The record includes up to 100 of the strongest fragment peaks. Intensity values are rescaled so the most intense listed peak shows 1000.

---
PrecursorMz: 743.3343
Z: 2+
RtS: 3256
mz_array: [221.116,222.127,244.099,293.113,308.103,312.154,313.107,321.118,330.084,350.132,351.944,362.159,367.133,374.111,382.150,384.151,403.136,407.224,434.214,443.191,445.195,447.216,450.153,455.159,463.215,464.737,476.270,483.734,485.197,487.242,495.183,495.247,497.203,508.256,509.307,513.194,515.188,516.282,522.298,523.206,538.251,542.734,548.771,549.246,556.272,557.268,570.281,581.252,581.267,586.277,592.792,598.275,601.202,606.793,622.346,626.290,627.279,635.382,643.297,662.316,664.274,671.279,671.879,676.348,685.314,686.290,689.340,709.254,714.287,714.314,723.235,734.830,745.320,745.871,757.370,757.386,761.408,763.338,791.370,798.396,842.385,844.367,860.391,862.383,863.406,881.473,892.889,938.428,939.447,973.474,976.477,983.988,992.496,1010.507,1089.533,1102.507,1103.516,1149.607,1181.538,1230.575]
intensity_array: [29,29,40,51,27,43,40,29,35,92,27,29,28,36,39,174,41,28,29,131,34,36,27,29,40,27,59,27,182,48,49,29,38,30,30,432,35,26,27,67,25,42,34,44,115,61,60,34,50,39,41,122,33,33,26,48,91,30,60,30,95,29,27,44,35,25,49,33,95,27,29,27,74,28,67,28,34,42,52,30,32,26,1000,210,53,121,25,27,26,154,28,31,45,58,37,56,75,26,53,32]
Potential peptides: unknown
Measured neutral mass: 1484.654 Da

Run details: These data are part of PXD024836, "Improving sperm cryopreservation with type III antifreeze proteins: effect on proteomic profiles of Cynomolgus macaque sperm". The sample: organism: Macaca fascicularis; material: sperm. Enzyme: trypsin. Instrument of acquisition: timsTOF Pro.